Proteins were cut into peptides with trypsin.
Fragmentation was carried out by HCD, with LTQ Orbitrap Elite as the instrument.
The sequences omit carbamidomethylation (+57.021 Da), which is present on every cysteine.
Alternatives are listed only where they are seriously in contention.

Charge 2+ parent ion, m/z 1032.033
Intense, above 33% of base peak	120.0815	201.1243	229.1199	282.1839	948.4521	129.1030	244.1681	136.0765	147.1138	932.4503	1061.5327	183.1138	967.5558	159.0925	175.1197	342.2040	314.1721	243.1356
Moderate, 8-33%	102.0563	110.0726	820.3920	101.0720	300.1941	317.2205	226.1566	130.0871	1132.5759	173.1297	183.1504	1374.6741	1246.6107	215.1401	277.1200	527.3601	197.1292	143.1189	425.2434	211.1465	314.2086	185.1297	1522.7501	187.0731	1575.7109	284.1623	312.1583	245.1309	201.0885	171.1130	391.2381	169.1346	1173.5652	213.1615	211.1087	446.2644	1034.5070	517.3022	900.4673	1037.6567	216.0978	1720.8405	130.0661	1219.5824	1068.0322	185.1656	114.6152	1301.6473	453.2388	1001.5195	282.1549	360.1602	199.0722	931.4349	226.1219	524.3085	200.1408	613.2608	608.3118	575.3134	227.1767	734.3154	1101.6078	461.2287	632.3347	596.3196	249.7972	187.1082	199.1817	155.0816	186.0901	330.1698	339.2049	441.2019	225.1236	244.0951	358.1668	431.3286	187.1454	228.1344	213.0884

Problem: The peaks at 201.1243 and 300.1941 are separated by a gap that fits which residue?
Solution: Delta = 99.0698; match: valine (V) (residue mass 99.0684).

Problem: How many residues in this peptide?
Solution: 20 residues.

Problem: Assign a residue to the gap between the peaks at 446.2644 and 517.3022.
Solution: Subtraction gives 71.0378, which matches the residue mass of alanine (A) (71.0371).

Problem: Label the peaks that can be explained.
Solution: y1 147.1138 | y3 317.2205 | y4 446.2644 | y5 517.3022 | y6 632.3347 | y8 820.3920 | y10 948.4521 | y11 1061.5327 | y12 1132.5759 | y13 1246.6107 | y14 1374.6741 | b2 201.1243 | b3 300.1941 | y1-H2O 129.1030 | y1-NH3 130.0871 | y2-H2O 200.1408 | b2-H2O 183.1138 | b3-H2O 282.1839 | b5-H2O 524.3085 | a2 173.1297 | int. GAG 186.0901 | int. TVI 314.2086 | int. VIE 342.2040 | immonium Q 101.0720 | immonium E 102.0563 | immonium F 120.0815

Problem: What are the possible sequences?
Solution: VTVIEFQNAIGAGMDAEVAK
Assignment confidence: 99%

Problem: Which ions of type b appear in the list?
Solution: b2 and b3.

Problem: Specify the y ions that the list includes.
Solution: y1, y3, y4, y5, y6, y8, y10, y11, y12, y13 and y14.